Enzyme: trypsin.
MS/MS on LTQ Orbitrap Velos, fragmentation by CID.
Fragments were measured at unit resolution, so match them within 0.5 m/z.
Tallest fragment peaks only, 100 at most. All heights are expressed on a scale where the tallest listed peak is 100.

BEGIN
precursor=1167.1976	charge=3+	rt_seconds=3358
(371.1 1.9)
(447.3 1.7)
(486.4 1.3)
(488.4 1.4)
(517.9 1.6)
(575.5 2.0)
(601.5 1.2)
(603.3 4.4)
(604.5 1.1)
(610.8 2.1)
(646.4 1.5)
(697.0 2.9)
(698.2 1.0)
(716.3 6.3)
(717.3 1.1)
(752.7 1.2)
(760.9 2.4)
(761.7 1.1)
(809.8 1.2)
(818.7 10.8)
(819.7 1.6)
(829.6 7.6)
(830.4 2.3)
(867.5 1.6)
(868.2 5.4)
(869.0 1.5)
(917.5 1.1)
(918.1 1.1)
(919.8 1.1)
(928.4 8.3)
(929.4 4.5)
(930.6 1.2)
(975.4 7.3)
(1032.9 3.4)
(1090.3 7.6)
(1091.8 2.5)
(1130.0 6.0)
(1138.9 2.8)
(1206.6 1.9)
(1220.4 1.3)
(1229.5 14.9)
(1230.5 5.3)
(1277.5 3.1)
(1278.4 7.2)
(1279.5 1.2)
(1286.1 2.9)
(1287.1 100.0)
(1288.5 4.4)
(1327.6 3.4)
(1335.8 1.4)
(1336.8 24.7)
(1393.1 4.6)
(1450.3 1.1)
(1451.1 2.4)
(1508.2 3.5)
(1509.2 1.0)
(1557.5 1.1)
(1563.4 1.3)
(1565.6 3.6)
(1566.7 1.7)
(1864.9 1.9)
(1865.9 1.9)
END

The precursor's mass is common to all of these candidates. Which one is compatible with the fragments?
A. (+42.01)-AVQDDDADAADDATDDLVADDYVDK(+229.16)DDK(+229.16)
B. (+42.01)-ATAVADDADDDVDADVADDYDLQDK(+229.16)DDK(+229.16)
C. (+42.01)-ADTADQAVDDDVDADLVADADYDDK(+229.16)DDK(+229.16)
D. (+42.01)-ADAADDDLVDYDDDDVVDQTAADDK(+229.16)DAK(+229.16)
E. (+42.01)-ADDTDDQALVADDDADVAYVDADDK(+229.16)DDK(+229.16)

(D)
Tally of matched b and y ions: 1 for A, 1 for B, 4 for C, 30 for D and 0 for E.

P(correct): 0.99
What each peak is: y_18++ 1229.5; y_11++ 818.7; b_9+ 928.4; b_8+ 829.6; y_16++ 1090.3; y_14++ 975.4; b_7+ 716.3; y_27+++ 1130.0; y_12++ 868.2; b_9+ isotope 929.4; y_24++ 1565.6; y_23++ 1508.2; y_15++ 1032.9; y_9++ 697.0; y_17-H2O++ 1138.9; y_6++ 575.5; b_17+ 1864.9; b_17+ isotope 1865.9; b_7+ isotope 717.3